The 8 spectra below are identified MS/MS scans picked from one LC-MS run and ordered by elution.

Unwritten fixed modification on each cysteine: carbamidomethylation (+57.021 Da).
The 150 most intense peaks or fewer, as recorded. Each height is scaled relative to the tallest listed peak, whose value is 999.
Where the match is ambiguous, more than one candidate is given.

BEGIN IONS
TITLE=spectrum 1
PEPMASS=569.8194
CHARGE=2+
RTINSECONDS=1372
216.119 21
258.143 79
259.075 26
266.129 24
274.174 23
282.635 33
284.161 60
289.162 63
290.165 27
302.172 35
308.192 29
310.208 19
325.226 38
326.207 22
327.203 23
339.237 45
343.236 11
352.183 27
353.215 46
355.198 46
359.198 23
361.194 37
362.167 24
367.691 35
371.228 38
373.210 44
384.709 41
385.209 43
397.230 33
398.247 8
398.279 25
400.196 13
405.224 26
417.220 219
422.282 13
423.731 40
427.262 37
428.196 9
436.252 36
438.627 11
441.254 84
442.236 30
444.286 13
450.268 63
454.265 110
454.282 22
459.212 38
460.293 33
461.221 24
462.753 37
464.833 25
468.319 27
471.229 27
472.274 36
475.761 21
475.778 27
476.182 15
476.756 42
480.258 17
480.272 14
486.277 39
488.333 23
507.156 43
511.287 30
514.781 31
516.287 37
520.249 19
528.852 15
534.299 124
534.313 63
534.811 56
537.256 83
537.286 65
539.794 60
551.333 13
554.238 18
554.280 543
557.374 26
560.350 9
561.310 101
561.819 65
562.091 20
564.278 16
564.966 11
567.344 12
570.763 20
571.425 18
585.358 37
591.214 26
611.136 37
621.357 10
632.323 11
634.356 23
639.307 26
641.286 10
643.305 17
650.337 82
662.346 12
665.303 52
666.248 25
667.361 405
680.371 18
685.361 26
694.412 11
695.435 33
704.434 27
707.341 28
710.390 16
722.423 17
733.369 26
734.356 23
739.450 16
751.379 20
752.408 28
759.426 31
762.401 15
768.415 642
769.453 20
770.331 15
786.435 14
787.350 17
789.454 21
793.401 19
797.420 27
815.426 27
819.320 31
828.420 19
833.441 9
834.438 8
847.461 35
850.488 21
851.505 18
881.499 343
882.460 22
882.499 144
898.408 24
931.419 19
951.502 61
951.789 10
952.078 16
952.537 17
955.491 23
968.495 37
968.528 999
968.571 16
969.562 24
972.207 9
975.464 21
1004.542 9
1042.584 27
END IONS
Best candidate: AVSLTLHQGGR (99%)
Modified residues: none
Molecular formula: C48H83N17O15
Ions assigned: 258.143 [b3+], 284.161 [internal SLT-H2O], 289.162 [y3+], 290.165 [y3+ M+1], 302.172 [internal SLT], 343.236 [a4+], 353.215 [b4-H2O+], 371.228 [b4+], 384.709 [y7++], 400.196 [y4-NH3+], 417.220 [y4+], 441.254 [y8++], 454.265 [b5-H2O+], 472.274 [b5+], 475.761 [y9-H2O++], 480.258 [internal TLHQ], 534.299 [y10++], 537.256 [y5-NH3+], 554.280 [y5+], 561.310 [prec-NH3++], 567.344 [b6-H2O+], 585.358 [b6+], 650.337 [y6-NH3+], 667.361 [y6+], 722.423 [b7+], 751.379 [y7-NH3+], 768.415 [y7+], 833.441 [b8-NH3+], 834.438 [b8-NH3+ M+1], 850.488 [b8+], 881.499 [y8+], 882.499 [y8+ M+1], 951.502 [y9-NH3+], 968.528 [y9+]

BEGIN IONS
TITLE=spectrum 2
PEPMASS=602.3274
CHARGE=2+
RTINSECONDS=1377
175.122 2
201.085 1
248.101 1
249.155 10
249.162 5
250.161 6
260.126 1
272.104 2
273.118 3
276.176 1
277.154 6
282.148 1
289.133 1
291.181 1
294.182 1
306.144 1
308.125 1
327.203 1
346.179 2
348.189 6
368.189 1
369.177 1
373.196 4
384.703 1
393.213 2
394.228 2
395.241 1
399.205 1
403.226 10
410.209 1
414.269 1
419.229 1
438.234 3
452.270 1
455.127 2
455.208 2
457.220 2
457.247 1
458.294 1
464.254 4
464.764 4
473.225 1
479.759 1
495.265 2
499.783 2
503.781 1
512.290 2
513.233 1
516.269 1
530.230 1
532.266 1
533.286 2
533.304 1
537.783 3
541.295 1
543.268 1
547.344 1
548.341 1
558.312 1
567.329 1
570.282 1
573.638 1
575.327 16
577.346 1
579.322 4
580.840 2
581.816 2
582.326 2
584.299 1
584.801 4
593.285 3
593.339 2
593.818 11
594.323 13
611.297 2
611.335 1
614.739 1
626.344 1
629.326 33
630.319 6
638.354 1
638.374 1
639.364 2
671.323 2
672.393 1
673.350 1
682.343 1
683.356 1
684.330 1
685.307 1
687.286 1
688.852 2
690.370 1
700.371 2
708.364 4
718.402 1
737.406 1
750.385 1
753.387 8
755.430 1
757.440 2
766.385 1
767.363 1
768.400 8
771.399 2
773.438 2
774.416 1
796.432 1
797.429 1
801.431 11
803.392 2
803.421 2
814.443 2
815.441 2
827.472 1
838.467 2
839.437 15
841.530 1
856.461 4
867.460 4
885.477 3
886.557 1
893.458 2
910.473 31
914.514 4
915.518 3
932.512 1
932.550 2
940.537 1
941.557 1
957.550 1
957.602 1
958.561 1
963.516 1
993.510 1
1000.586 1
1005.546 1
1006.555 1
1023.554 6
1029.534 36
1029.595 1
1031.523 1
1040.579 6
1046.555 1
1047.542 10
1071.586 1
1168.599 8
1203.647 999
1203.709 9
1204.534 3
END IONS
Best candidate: YLAARPELDR (90%)
Modified residues: none
Molecular formula: C53H86N16O16
Ions assigned: 249.162 [a2+], 273.118 [y2-NH3+], 277.154 [b2+], 348.189 [b3+], 384.703 [y6-NH3++], 393.213 [y6++], 403.226 [y3+], 419.229 [b4+], 464.254 [y8++], 512.290 [y9-NH3++], 532.266 [y4+], 558.312 [b5-NH3+], 575.327 [b5+], 593.818 [prec-NH3++], 594.323 [prec-NH3++ M+1], 629.326 [y5+], 672.393 [b6+], 768.400 [y6-NH3+], 801.431 [b7+], 838.467 [y7-H2O+], 839.437 [y7-NH3+], 856.461 [y7+], 910.473 [y8-NH3+], 914.514 [b8+], 915.518 [b8+ M+1], 1023.554 [y9-NH3+], 1029.534 [b9+], 1040.579 [y9+], 1203.647 [prec+]

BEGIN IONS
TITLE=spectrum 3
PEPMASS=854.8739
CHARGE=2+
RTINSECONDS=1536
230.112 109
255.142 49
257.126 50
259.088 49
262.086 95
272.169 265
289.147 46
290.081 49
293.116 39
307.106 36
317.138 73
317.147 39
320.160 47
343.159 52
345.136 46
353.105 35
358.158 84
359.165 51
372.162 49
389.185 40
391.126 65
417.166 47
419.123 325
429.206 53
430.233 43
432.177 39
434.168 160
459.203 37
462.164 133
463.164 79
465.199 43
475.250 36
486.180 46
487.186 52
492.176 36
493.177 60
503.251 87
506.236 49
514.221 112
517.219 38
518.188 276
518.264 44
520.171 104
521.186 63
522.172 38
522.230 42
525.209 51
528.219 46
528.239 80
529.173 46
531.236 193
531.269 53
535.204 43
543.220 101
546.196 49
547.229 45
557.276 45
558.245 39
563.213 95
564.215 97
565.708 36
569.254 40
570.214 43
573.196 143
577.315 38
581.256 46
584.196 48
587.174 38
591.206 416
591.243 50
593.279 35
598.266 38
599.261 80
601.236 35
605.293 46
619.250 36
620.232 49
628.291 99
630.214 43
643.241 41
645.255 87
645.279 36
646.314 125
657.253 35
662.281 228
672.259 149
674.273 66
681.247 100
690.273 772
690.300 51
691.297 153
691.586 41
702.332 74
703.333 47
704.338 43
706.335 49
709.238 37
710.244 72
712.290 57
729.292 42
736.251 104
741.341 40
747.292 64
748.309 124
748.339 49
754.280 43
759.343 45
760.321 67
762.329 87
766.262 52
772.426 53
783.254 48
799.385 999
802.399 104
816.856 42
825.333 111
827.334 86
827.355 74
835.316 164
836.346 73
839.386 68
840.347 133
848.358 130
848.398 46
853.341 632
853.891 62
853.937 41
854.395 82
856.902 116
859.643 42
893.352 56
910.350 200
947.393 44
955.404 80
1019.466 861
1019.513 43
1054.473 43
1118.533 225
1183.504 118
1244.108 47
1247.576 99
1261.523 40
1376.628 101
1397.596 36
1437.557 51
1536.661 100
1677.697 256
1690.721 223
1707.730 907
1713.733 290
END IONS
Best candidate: ATCEEVYGPGNCVPR (99%)
Modified residues: only the fixed ones
Molecular formula: C70H109N21O25S2
Ions assigned: 255.142 [y2-NH3+], 272.169 [y2+], 320.160 [internal VYG], 358.158 [internal EEV], 391.126 [internal TCE], 419.123 [internal CEE], 434.168 [a4+], 462.164 [b4+], 463.164 [b4+ M+1], 518.188 [internal CEEV], 520.171 [internal TCEE], 528.219 [internal PGNCV], 531.269 [y4+], 563.213 [a5+], 573.196 [b5-H2O+], 591.206 [b5+], 628.291 [y5-NH3+], 662.281 [a6+], 672.259 [b6-H2O+], 690.273 [b6+], 702.332 [y6+], 703.333 [y6+ M+1], 704.338 [y6+ M+2], 760.321 [y13-NH3++], 799.385 [y7+], 835.316 [b7-H2O+], 839.386 [y8-NH3+], 910.350 [b8+], 1019.466 [y9+], 1118.533 [y10+], 1247.576 [y11+], 1376.628 [y12+], 1437.557 [b13+], 1536.661 [y13+]

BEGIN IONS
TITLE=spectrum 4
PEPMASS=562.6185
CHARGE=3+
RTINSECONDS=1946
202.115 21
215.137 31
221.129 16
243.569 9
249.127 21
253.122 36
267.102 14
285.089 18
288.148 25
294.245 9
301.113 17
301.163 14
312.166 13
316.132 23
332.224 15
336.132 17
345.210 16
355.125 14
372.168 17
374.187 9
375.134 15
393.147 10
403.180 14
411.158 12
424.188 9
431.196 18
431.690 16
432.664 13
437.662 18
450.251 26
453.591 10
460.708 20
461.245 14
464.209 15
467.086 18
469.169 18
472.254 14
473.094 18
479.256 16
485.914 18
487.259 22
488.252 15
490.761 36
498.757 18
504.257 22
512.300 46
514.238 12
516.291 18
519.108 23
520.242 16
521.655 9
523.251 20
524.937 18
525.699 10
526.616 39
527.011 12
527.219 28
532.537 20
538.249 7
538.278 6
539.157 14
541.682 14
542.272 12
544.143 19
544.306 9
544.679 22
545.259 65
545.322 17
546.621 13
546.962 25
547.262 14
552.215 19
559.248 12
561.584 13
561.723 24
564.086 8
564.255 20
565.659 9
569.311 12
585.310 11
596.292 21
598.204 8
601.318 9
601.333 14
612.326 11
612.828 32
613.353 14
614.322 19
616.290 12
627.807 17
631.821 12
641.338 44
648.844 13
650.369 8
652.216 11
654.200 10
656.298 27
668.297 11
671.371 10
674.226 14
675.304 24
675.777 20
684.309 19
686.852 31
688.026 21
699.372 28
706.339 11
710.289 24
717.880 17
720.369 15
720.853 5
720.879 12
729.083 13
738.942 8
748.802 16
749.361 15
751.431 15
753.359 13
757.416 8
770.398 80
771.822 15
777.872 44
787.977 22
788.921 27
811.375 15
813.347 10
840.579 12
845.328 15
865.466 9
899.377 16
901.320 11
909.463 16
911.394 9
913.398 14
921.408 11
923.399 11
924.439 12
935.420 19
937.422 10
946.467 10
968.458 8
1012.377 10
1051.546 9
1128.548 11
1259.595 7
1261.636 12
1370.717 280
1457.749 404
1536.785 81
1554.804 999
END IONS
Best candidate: MPSFSRPLEESLHR (90%)
Modified residues: none
Molecular formula: C73H116N22O22S
Ions assigned: 312.166 [y5-H2O++], 316.132 [b3+], 490.761 [y8++], 612.326 [y10++], 641.338 [y5+], 706.339 [b6+], 720.369 [y12-H2O++], 753.359 [y6-NH3+], 1370.717 [y11+], 1457.749 [y12+], 1536.785 [y13-H2O+], 1554.804 [y13+]

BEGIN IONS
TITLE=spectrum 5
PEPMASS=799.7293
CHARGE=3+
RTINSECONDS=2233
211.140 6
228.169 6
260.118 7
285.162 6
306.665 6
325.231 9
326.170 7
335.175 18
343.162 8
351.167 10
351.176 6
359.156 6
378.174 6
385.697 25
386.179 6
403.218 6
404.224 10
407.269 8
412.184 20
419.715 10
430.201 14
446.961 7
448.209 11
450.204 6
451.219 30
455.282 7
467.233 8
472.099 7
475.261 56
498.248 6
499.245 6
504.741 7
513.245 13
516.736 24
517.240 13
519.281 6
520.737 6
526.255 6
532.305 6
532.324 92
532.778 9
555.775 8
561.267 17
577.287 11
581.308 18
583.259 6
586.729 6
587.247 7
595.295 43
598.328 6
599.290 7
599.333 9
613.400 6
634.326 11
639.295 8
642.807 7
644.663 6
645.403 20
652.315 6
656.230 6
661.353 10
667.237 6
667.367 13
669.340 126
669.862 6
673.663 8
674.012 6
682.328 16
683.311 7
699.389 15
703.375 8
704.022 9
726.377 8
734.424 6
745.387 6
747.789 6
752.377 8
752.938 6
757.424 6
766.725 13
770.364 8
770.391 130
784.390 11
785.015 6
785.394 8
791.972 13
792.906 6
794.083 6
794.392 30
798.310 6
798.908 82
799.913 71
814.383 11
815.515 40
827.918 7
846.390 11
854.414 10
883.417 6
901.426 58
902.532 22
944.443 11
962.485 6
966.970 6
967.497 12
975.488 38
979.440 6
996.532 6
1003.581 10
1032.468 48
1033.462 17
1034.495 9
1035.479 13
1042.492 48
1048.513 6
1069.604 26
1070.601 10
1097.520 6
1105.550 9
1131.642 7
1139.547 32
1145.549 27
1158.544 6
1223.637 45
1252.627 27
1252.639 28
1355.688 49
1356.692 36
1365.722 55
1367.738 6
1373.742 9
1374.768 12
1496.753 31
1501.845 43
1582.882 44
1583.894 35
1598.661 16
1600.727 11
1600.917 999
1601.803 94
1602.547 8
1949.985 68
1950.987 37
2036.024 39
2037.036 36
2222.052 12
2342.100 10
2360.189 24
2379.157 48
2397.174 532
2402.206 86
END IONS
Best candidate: TSTASPNHFVPIIMMTGHATQR (90%)
Modified residues: none
Molecular formula: C103H165N31O31S2
Ions assigned: 306.665 [y5++], 326.170 [y6-H2O++], 335.175 [y6++], 343.162 [b4-H2O+], 385.697 [y7++], 404.224 [y3+], 448.209 [b5+], 451.219 [y8++], 475.261 [y4+], 498.248 [internal NHFV], 513.245 [b10-NH3++], 516.736 [y9++], 517.240 [y9++ M+1], 561.267 [b11-H2O++], 595.295 [y5-NH3+], 652.315 [y6-NH3+], 669.340 [y6+], 752.377 [y7-H2O+], 770.391 [y7+], 792.906 [y14-NH3++], 883.417 [y8-H2O+], 901.426 [y8+], 966.970 [y17-NH3++], 975.488 [y17++], 1032.468 [y9+], 1033.462 [y9+ M+1], 1042.492 [b10+], 1139.547 [b11+], 1145.549 [y10+], 1252.627 [b12+], 1355.688 [y12+], 1356.692 [y12+ M+1], 1365.722 [b13+], 1496.753 [b14+], 1601.803 [y14+], 1949.985 [y17+], 1950.987 [y17+ M+1], 2397.174 [prec+]

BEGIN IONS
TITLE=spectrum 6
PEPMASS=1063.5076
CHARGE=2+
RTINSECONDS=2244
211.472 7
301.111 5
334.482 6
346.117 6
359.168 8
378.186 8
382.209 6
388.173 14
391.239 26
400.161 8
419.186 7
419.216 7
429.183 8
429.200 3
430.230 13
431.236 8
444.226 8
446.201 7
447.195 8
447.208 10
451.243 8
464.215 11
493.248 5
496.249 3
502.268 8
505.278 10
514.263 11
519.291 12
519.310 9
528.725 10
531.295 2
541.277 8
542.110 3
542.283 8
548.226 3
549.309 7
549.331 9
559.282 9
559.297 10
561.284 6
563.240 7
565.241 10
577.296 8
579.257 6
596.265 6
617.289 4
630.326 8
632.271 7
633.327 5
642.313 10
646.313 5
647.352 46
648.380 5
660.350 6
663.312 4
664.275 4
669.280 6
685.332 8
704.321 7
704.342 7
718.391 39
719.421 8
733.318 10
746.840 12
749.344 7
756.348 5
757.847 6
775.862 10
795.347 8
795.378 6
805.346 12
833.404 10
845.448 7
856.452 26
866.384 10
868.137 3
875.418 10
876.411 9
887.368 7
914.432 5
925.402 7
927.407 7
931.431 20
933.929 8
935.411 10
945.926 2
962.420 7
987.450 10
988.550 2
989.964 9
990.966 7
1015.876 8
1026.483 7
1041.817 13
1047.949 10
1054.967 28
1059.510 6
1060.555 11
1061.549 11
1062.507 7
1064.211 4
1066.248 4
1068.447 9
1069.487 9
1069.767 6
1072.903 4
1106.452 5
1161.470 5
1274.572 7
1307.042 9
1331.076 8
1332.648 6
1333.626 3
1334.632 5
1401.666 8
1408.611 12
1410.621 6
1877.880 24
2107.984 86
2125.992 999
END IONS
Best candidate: FTQSLGCWSGFHAQQMIK (90%)
Modified residues: only the fixed ones
Molecular formula: C95H140N26O26S2
Ions assigned: 359.168 [b3-H2O+], 391.239 [y3+], 446.201 [b4-H2O+], 447.195 [b4-NH3+], 464.215 [b4+], 502.268 [y4-NH3+], 519.291 [y4+], 559.282 [b5-H2O+], 577.296 [b5+], 617.289 [b6-NH3+], 630.326 [y5-NH3+], 647.352 [y5+], 718.391 [y6+], 746.840 [y12++], 795.347 [b14-H2O++], 875.418 [y15++], 925.402 [b16-NH3++], 962.420 [b8-H2O+], 989.964 [y17++], 1054.967 [prec-NH3++], 1106.452 [b10-H2O+], 1332.648 [y11+], 1408.611 [b12+], 1877.880 [y16+], 2125.992 [prec+]

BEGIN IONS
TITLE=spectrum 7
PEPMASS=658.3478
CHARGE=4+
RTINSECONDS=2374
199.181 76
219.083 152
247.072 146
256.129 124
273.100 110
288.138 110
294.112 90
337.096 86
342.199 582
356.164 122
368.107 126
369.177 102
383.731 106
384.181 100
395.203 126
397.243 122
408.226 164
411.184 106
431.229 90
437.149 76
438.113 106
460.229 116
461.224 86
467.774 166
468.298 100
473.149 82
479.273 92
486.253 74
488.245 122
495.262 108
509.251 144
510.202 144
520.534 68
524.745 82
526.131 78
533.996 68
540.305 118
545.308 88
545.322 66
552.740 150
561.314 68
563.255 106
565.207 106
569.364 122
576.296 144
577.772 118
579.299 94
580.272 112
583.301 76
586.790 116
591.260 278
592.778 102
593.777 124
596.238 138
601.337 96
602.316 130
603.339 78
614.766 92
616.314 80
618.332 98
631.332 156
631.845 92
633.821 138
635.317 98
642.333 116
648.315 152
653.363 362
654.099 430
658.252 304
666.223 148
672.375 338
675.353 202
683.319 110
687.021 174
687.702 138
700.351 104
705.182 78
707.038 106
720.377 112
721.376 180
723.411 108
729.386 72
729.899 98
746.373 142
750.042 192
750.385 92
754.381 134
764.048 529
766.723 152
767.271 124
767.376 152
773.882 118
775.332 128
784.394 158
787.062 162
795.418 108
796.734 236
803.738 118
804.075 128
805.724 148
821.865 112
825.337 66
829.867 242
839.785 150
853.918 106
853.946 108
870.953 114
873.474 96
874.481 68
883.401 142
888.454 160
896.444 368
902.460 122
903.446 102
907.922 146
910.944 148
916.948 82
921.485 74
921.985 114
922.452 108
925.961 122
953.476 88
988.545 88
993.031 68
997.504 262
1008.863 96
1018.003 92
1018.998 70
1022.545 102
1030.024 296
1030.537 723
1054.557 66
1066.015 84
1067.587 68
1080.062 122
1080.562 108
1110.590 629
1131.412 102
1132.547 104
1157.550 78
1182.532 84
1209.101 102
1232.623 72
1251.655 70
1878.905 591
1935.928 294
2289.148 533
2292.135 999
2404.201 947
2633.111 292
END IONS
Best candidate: LIDMVGEQLRDHILTSHALSPER (90%)
Modified residues: none
Molecular formula: C113H188N34O36S
Ions assigned: 199.181 [a2+], 288.138 [internal MVG], 342.199 [b3+], 384.181 [y3-NH3+], 488.245 [y4+], 601.337 [y5+], 603.339 [y11-H2O++], 654.099 [prec-NH3++++], 672.375 [y6+], 687.021 [y18+++], 729.386 [y13-H2O++], 896.444 [y8+], 902.460 [b16-H2O++], 997.504 [y9+], 1030.024 [y18++], 1110.590 [y10+], 2289.148 [y20+], 2404.201 [y21+]

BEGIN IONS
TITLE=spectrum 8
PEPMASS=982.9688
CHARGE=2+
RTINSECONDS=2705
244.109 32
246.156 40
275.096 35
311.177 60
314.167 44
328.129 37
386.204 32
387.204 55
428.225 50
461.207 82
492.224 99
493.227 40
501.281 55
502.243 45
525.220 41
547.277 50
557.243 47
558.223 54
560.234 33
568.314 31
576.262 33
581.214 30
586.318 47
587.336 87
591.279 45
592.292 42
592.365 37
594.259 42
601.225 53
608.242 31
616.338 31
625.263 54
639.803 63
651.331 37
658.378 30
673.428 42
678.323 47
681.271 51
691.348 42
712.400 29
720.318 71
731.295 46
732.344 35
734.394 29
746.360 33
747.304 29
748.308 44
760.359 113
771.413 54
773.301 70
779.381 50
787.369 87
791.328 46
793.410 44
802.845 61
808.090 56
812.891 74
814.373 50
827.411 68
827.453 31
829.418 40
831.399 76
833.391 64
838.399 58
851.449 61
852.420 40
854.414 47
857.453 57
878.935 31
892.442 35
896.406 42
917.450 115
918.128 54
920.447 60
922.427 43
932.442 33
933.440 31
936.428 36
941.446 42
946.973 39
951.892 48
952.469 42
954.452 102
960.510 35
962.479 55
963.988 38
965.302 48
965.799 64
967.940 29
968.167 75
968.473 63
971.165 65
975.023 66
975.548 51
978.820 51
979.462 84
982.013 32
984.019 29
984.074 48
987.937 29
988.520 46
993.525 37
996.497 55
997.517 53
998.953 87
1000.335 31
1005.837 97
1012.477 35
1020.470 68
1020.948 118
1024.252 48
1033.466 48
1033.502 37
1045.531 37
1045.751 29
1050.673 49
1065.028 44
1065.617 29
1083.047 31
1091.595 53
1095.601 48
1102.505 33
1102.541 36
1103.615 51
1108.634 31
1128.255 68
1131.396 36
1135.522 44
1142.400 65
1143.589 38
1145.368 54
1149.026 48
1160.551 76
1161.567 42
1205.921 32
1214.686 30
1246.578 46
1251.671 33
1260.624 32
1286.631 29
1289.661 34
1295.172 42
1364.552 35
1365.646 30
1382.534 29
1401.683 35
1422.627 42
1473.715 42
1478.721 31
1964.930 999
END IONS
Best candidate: FTGWVDVDLTAEGEAQAR (90%)
Modified residues: none
Molecular formula: C86H129N23O30
Ions assigned: 246.156 [y2+], 428.225 [y4-NH3+], 492.224 [b4+], 493.227 [b4+ M+1], 760.359 [y7+], 814.373 [y8-NH3+], 831.399 [y8+], 932.442 [y9+], 933.440 [y9+ M+1], 1033.502 [b9+], 1045.531 [y10+], 1160.551 [y11+], 1473.715 [y14+], 1964.930 [prec+]

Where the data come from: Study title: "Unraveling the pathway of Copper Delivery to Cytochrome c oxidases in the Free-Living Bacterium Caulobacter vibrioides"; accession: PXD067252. Species sampled: Caulobacter vibrioides NA1000. Sample conditions: strain: NA1000; material: whole cells. Proteolysis: trypsin. The instrument in this experiment was timsTOF Pro.